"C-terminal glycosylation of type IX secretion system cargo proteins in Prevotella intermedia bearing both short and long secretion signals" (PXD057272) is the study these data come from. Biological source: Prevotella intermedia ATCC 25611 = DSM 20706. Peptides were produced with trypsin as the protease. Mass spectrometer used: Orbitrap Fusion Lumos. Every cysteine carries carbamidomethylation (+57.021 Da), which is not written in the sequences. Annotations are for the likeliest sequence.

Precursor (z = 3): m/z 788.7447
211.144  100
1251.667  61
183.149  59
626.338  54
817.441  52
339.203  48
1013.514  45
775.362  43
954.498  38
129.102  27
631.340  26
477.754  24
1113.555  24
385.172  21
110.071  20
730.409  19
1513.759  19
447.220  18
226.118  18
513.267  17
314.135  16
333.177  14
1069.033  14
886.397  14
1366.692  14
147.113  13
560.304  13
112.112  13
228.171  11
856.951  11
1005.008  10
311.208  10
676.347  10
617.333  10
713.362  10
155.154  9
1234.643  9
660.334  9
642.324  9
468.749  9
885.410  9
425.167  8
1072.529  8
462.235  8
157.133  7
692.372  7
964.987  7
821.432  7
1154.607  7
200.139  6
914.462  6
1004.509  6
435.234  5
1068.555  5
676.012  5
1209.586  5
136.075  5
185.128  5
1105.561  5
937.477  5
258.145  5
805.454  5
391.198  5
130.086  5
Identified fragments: [(110.07, "immonium H"), (112.11, "a1"), (129.10, "y1-H2O"), (130.09, "y1-NH3"), (147.11, "y1"), (157.13, "internal AL-CO"), (183.15, "a2"), (185.13, "internal AL"), (200.14, "internal AK"), (211.14, "b2"), (226.12, "internal QP"), (258.15, "y2-H2O"), (311.21, "a3"), (314.14, "internal PTD"), (333.18, "y3"), (339.20, "b3"), (385.17, "internal PTDA"), (391.20, "internal KFD"), (435.23, "internal PSIH"), (447.22, "y4"), (462.24, "internal DAKF"), (468.75, "y9-H2O++"), (477.75, "y9++"), (513.27, "internal PTDAK"), (560.30, "y5"), (617.33, "y12-H2O++"), (626.34, "y12++"), (631.34, "y6"), (660.33, "internal PTDAKF"), (676.01, "y19+++"), (676.35, "y19+++ isotope"), (730.41, "y7"), (817.44, "y8"), (821.43, "y15++"), (856.95, "y16++"), (914.46, "y17++"), (937.48, "y9-NH3"), (954.50, "y9"), (964.99, "y18++"), (1004.51, "y19-H2O++"), (1005.01, "y19-NH3++"), (1013.51, "y19++"), (1069.03, "y20-NH3++"), (1113.56, "b10"), (1154.61, "y11"), (1234.64, "y12-NH3"), (1251.67, "y12"), (1366.69, "y13"), (1513.76, "y14")]
Ranking: {"(+26.02)-IAQPTDAKFDPSIHSVALNGEK": 0.85}
Modified residues: an acetaldehyde adduct on the N-terminus
Precursor error: +0.1 ppm
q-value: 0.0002
Precursor neutral mass: 2363.212 Da
Residues whose order the peaks leave open: I1-A2, S12-I13, G20-E21